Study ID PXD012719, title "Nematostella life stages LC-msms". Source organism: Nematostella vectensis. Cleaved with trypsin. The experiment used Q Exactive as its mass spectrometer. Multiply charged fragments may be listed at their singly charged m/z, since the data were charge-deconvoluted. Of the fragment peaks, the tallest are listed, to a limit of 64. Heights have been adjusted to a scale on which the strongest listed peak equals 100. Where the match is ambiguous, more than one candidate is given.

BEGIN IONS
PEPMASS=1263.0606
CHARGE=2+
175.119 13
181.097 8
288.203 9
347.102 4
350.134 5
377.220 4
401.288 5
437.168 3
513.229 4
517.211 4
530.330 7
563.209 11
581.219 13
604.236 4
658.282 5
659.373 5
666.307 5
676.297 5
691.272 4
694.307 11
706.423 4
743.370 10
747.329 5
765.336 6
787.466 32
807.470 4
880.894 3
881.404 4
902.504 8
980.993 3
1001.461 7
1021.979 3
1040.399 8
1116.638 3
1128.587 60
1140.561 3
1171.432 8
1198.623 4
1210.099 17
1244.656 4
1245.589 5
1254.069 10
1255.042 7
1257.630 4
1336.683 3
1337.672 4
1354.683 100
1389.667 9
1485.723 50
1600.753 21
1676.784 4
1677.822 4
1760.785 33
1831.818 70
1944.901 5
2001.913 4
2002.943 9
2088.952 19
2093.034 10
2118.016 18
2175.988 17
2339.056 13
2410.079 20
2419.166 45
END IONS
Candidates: {"DAYSSGIAC(+57.02)DMPEPEDKEELIR": "confident"}
Modifications: carbamidomethylation on C9
Calculated monoisotopic mass: 2524.1098 Da
Precursor error: -1.2 ppm
Explained intensity: 75%
Bond coverage: 19 of 21
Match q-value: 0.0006
Protein's organism: Nematostella vectensis
Precursor neutral mass: 2524.107 Da
Order taken from the database: P14-D16
Fragment annotation: 175.119 y1 | 288.203 y2 | 347.102 int AC(+57.02)D | 350.134 b3 | 401.288 y3 | 437.168 b4 | 530.330 y4 | 563.209 b6-H2O | 581.219 b6 | 659.373 y5 | 666.307 a7 | 676.297 b7-H2O | 694.307 b7 | 743.370 y12(2+) | 747.329 b8-H2O | 765.336 b8 | 787.466 y6 | 880.894 y14(2+) | 1001.461 y17(2+) | 1040.399 b10 | 1128.587 y9 | 1171.432 b11 | 1254.069 precursor-H2O(2+) | 1257.630 y10 | 1336.683 y11-H2O | 1337.672 y11-NH3 | 1354.683 y11 | 1485.723 y12 | 1600.753 y13 | 1760.785 y14 | 1831.818 y15 | 1944.901 y16 | 2001.913 y17 | 2088.952 y18 | 2175.988 y19 | 2339.056 y20 | 2410.079 y21